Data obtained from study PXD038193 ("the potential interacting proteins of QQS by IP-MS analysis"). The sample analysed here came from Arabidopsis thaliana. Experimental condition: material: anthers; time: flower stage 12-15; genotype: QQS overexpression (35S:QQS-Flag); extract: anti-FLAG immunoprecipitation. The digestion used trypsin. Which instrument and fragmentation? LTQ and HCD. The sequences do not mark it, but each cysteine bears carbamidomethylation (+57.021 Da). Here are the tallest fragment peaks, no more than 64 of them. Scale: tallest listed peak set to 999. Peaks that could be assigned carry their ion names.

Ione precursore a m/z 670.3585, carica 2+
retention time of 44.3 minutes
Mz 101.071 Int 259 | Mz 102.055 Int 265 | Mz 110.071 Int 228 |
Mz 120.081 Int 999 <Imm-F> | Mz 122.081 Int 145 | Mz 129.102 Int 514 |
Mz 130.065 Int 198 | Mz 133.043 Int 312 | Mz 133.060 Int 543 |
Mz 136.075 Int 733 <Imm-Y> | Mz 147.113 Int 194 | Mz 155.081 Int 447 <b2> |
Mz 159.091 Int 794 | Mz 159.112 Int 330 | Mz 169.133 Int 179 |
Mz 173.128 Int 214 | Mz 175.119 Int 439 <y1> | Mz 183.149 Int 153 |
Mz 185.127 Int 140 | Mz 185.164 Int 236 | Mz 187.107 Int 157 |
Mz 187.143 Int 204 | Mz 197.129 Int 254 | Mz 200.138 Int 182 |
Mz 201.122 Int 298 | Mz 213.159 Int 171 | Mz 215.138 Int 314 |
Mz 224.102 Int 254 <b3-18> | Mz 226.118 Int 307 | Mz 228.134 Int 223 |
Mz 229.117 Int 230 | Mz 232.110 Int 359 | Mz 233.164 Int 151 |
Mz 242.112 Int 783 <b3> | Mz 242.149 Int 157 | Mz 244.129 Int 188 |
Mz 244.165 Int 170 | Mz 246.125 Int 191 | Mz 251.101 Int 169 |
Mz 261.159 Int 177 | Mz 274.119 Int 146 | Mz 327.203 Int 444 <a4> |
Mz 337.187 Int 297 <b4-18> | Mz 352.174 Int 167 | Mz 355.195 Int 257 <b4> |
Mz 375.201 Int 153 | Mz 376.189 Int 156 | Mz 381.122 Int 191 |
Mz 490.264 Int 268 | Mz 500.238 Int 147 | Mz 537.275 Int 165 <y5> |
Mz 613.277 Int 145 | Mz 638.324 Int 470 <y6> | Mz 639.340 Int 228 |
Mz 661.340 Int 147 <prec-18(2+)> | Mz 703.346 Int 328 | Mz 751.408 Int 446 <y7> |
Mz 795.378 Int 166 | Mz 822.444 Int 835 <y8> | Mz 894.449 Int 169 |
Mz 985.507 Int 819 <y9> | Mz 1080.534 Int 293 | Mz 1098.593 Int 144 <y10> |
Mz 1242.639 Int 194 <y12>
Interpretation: PGSLYALTFGASR - probable
Formula: C61H94N16O18
Theoretical neutral mass: 1338.6932 Da
Matched intensity: 41%
Bonds covered: 9 of 12
From protein: F17A17.37 protein (ATHA2-1, Q9SFB1)
Residues: 102-114
Precursor neutral mass: 1338.702 Da